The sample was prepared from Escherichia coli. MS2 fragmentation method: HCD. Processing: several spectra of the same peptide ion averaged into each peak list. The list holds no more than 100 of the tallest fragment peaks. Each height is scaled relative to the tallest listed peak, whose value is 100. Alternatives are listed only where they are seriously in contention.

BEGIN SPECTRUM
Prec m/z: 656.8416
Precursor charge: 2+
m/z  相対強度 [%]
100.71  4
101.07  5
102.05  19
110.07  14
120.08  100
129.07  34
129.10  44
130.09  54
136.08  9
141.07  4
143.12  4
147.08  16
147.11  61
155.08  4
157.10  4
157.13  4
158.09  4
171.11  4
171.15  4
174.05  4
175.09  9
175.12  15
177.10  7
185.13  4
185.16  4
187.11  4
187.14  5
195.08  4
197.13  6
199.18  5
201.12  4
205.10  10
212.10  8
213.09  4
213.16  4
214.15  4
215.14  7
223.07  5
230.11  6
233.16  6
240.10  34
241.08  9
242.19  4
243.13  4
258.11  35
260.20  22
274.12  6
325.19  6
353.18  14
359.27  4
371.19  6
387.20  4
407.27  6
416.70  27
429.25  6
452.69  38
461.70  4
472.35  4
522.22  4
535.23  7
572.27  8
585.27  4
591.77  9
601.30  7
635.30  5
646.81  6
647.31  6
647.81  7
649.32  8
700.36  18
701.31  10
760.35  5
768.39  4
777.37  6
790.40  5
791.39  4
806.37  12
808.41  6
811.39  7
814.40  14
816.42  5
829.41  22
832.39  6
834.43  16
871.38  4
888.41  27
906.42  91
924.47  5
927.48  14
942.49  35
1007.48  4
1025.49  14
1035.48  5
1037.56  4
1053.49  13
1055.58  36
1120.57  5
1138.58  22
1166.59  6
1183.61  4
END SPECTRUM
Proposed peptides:
#1 EQLLEVGDFLK with a sodium ion in place of a proton (+21.982 Da); the site is not settled (high)
Protein match: NADH-quinone oxidoreductase subunit C/D (nuoC, P33599); Taxon: Escherichia coli
Peak annotations: 120.08 [immonium F] | 906.42 [b8] | 147.11 [y1] | 130.09 [y1-NH3] | 129.10 [y1-H2O] | 1055.58 [y9] | 258.11 [b2] | 942.49 [y8] | 240.10 [b2-H2O] | 888.41 [b8-H2O] | 260.20 [y2] | 829.41 [y7] | 102.05 [a1] | 700.36 [y6] | 1025.49 [a9] | 353.18 [b3-H2O] | 1053.49 [b9] | 241.08 [b2-NH3] | 601.30 [y5] | 215.14 [internal-LE-CO] | 811.39 [y7-H2O] | 230.11 [a2] | 407.27 [y3] | 371.19 [b3] | 101.07 [immonium Q] | 924.47 [y8-H2O] | 1035.48 [b9-H2O] | 1037.56 [y9-H2O] | 243.13 [internal-LE] | 157.10 [internal-VG] | 242.19 [y2-H2O]